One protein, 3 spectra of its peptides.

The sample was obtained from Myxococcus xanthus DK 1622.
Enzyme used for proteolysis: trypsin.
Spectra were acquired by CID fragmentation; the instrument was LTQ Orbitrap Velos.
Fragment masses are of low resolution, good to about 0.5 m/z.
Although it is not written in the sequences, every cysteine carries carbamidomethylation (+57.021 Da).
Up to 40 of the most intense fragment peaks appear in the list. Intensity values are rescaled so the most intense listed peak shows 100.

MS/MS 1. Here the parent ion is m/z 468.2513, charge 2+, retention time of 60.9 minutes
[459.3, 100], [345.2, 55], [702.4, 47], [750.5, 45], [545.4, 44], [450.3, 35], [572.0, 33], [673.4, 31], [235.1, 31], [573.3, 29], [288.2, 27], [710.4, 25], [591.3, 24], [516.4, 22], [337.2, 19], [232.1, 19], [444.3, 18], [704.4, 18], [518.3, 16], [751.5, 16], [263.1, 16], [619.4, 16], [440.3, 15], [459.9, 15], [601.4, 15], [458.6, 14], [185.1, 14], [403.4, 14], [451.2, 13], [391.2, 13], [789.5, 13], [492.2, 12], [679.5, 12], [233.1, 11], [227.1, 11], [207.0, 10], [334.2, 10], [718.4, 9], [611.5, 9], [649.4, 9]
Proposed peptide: DFQTVIGR [0.99]
Ion assignments: 232.1 -> y2; 235.1 -> a2; 263.1 -> b2; 337.2 -> y6++; 345.2 -> y3; 391.2 -> b3; 444.3 -> y4; 459.3 -> precursor-H2O++; 492.2 -> b4; 545.4 -> y5; 591.3 -> b5; 673.4 -> y6; 704.4 -> b6

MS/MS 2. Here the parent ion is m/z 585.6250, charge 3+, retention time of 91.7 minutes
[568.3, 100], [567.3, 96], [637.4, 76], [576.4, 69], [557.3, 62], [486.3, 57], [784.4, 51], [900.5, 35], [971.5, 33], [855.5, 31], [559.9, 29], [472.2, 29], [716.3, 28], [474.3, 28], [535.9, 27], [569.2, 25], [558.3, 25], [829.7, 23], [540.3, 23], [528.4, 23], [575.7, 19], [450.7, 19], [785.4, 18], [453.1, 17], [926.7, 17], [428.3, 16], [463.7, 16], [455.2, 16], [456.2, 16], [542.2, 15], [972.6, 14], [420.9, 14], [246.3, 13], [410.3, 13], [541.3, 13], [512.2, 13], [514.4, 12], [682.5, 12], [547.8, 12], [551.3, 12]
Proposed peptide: IATDDEALAAFYEVAR [0.99]
Ion assignments: 428.3 -> y7++; 450.7 -> b9++; 463.7 -> y8++; 474.3 -> y4; 486.3 -> b10++; 559.9 -> b11++; 637.4 -> y5; 716.3 -> b7; 784.4 -> y6; 785.4 -> y6 iso1; 855.5 -> y7; 900.5 -> b9; 971.5 -> b10; 972.6 -> b10 iso1

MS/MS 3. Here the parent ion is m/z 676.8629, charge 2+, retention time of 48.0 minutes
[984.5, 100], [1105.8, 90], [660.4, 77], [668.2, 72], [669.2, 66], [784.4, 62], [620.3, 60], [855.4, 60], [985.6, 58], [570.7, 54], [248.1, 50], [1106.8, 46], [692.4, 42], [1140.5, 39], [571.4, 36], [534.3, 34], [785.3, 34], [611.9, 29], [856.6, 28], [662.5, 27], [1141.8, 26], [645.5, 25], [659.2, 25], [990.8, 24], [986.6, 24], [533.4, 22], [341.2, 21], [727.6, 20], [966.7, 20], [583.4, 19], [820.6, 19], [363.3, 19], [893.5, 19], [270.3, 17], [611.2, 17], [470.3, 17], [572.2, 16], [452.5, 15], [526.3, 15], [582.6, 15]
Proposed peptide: LVGVEAGGHGLDTK [0.99]
Ion assignments: 248.1 -> y2; 270.3 -> b3; 341.2 -> a4; 363.3 -> y3; 470.3 -> a5; 533.4 -> y5 or y11-H2O++; 570.7 -> y12++; 620.3 -> y13++; 668.2 -> precursor-H2O++; 784.4 -> y8; 785.3 -> y8 iso1; 855.4 -> y9; 856.6 -> y9 iso1; 984.5 -> y10; 985.6 -> y10 iso1; 1140.5 -> y12

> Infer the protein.
Tryptophan synthase beta chain (trpB, Q1CZH3).

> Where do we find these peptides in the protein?
DFQTVIGR (205-212), LVGVEAGGHGLDTK (254-267), IATDDEALAAFYEVAR (328-343).

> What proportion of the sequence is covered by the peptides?
Of 401 residues, they cover 38 (9%).